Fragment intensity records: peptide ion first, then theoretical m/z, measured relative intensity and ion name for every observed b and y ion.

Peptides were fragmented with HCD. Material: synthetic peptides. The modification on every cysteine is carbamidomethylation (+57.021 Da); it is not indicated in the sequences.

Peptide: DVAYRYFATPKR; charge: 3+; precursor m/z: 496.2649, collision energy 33
152.111, int 1 [y2^2]
175.119, int 20 [y1]
200.637, int 7 [y3^2]
215.103, int 21 [b2]
251.161, int 2 [y4^2]
286.140, int 2 [b3]
286.679, int 1 [y5^2]
303.214, int 2 [y2]
360.214, int 1 [y6^2]
384.687, int 1 [b6^2]
400.267, int 17 [y3]
441.745, int 1 [y7^2]
449.203, int 1 [b4]
493.740, int 1 [b8^2]
501.314, int 5 [y4]
519.796, int 3 [y8^2]
572.352, int 6 [y5]
601.327, int 18 [y9^2]
605.304, int 2 [b5]
636.846, int 100 [y10^2]
686.380, int 1 [y11^2]
719.420, int 2 [y6]
768.367, int 2 [b6]
882.483, int 2 [y7]
915.436, int 1 [b7]
986.473, int 2 [b8]
1087.521, int 1 [b9]

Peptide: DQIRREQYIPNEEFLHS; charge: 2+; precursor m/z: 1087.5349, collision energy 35
243.109, int 100 [y2]
244.093, int 7 [b2]
356.193, int 20 [y3]
503.261, int 14 [y4]
513.278, int 9 [b4]
545.275, int 4 [b8^2]
601.817, int 4 [b9^2]
632.304, int 12 [y5]
669.379, int 17 [b5]
707.365, int 4 [b11^2]
761.346, int 3 [y6]
771.887, int 27 [b12^2]
798.422, int 4 [b6]
836.408, int 66 [b13^2]
875.389, int 3 [y7]
909.450, int 19 [y14^2]
909.942, int 38 [b14^2]
926.480, int 4 [b7]
965.992, int 7 [y15^2]
966.484, int 32 [b15^2]
972.442, int 40 [y8]
1030.021, int 77 [y16^2]
1035.014, int 69 [b16^2]
1085.526, int 5 [y9]
1089.544, int 4 [b8]
1202.628, int 10 [b9]

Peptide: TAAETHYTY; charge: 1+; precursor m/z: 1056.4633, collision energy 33
173.092, int 10 [b2]
244.129, int 13 [b3]
283.129, int 3 [y2]
373.172, int 14 [b4]
446.192, int 4 [y3]
474.219, int 20 [b5]
611.278, int 100 [b6]
684.299, int 17 [y5]
774.342, int 75 [b7]
813.341, int 8 [y6]
875.389, int 26 [b8]
884.378, int 7 [y7]
955.416, int 2 [y8]

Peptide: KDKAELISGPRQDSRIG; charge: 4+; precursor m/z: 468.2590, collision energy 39
189.123, int 3 [y2]
244.129, int 5 [b2]
286.656, int 1 [b5^2]
310.170, int 1 [y8^3]
343.198, int 2 [b6^2]
345.224, int 1 [y3]
372.224, int 2 [b3]
416.225, int 1 [y7^2]
432.257, int 48 [y4]
464.752, int 7 [y8^2]
493.262, int 15 [y9^2]
509.270, int 1 [b14^3]
536.778, int 100 [y10^2]
547.283, int 3 [y5]
572.304, int 6 [b5]
581.311, int 1 [y16^3]
593.320, int 32 [y11^2]
649.862, int 10 [y12^2]
675.342, int 5 [y6]
685.388, int 8 [b6]
714.384, int 4 [y13^2]
749.902, int 7 [y14^2]

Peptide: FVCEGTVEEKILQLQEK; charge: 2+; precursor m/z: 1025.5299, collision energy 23
147.113, int 8 [y1]
247.144, int 6 [b2]
276.155, int 29 [y2]
404.214, int 47 [y3]
407.175, int 28 [b3]
517.298, int 44 [y4]
536.217, int 21 [b4]
645.357, int 35 [y5]
694.286, int 7 [b6]
757.925, int 11 [y13^2]
758.441, int 65 [y6]
793.355, int 13 [b7]
822.446, int 13 [y14^2]
871.525, int 29 [y7]
887.956, int 7 [b15^2]
902.461, int 100 [y15^2]
922.398, int 7 [b8]
952.477, int 45 [b16^2]
999.620, int 35 [y8]
1051.440, int 9 [b9]
1128.662, int 21 [y9]
1257.705, int 59 [y10]
1292.619, int 13 [b11]
1405.703, int 10 [b12]
1514.842, int 9 [y13]

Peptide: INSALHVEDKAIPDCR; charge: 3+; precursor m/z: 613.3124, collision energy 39
175.119, int 34 [y1]
228.134, int 13 [b2]
274.118, int 14 [y4^2]
315.166, int 7 [b3]
335.150, int 100 [y2]
366.179, int 4 [y6^2]
386.203, int 7 [b4]
450.177, int 5 [y3]
547.229, int 53 [y4]
636.346, int 4 [b6]
660.313, int 11 [y5]
670.325, int 12 [y11^2]
731.350, int 14 [y6]
859.445, int 12 [y7]
974.472, int 9 [y8]
1103.515, int 17 [y9]
1202.583, int 13 [y10]

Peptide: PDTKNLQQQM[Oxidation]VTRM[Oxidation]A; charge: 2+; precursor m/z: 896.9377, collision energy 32
213.087, int 84 [b2]
237.090, int 9 [y2]
314.135, int 100 [b3]
393.191, int 34 [y3]
442.230, int 94 [b4]
494.239, int 69 [y4]
556.273, int 85 [b5]
593.308, int 33 [y5]
669.357, int 88 [b6]
740.374, int 45 [y12^2]
778.896, int 24 [b13^2]
790.898, int 100 [y13^2]
797.415, int 51 [b7]
848.411, int 14 [y14^2]
925.474, int 30 [b8]
1053.532, int 13 [b9]
1124.519, int 69 [y9]
1200.568, int 10 [b10]
1237.603, int 35 [y10]
1299.636, int 14 [b11]
1351.646, int 54 [y11]

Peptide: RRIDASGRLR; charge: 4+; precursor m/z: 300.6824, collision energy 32
157.108, int 35 [b2^2]
175.119, int 59 [y1]
213.650, int 2 [b3^2]
222.656, int 6 [y3^2]
251.166, int 13 [y4^2]
271.164, int 100 [b4^2]
288.203, int 43 [y2]
294.682, int 31 [y5^2]
304.842, int 12 [b8^3]
306.682, int 12 [b5^2]
313.210, int 7 [b2]
330.201, int 72 [y6^2]
348.540, int 17 [y9^3]
350.198, int 9 [b6^2]
378.709, int 24 [b7^2]
387.714, int 45 [y7^2]
426.294, int 4 [b3]
444.257, int 5 [y8^2]
541.320, int 4 [b4]
588.358, int 3 [y5]
756.411, int 3 [b7]

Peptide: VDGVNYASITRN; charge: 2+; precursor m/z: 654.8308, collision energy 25
133.061, int 2 [y1]
215.103, int 11 [b2]
272.124, int 31 [b3]
289.162, int 7 [y2]
371.193, int 17 [b4]
390.210, int 19 [y3]
469.738, int 3 [y8^2]
485.235, int 10 [b5]
503.294, int 12 [y4]
519.272, int 1 [y9^2]
547.783, int 3 [y10^2]
588.804, int 12 [b11^2]
590.326, int 50 [y5]
605.297, int 5 [y11^2]
648.299, int 10 [b6]
661.363, int 75 [y6]
719.336, int 7 [b7]
824.426, int 46 [y7]
919.452, int 2 [b9]
938.469, int 100 [y8]
1020.500, int 1 [b10]
1037.537, int 5 [y9]
1094.559, int 18 [y10]
1176.601, int 2 [b11]
1209.586, int 9 [y11]